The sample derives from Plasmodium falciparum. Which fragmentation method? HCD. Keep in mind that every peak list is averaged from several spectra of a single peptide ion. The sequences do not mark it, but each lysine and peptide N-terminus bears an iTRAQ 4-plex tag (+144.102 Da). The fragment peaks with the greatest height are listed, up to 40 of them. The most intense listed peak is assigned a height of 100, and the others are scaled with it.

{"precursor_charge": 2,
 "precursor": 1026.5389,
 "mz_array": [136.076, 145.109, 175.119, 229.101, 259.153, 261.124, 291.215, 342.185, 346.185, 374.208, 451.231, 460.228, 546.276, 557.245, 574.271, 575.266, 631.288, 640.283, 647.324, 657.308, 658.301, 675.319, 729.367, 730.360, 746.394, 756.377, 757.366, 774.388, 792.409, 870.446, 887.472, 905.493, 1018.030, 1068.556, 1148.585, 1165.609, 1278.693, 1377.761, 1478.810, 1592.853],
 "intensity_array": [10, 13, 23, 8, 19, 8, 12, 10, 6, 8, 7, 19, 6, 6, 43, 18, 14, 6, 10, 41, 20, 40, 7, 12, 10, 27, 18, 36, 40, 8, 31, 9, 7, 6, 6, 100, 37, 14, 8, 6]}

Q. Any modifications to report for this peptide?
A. No, none.

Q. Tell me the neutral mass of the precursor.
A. The value is 2051.063 Da, the product of (m/z − 1.00728) and 2.

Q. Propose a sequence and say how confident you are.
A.
- NSNNTVLPYLPMLFER (confidence 99%)

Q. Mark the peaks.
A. y1 (175.119) | y3 (451.231) | y6 (792.409) | y7 (905.493) | y8 (1068.556) | y9 (1165.609) | y10 (1278.693) | y11 (1377.761) | y12 (1478.810) | y13 (1592.853) | b1 (259.153) | b2 (346.185) | b3 (460.228) | b4 (574.271) | b5 (675.319) | b6 (774.388) | b7 (887.472) | y9-NH3 (1148.585) | b4-NH3 (557.245) | b5-H2O (657.308) | b6-H2O (756.377) | b6-NH3 (757.366) | b7-NH3 (870.446) | a4 (546.276) | a5 (647.324) | a6 (746.394) | parent-NH3++ (1018.030) | int. PM (229.101) | int. PY (261.124) | int. LPM (342.185) | int. LPY (374.208) | imm(Y) (136.076) | tag ion (145.109) | b4 13C (575.266) | b5-H2O 13C (658.301)

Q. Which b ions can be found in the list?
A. b1, b2, b3, b4, b5, b6 and b7.

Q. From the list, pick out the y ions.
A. y1, y3, y6, y7, y8, y9, y10, y11, y12 and y13.

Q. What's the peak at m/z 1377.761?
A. The peak at m/z 1377.761 comes from y11, that is, the last 11 residues (VLPYLPMLFER), charge 1+.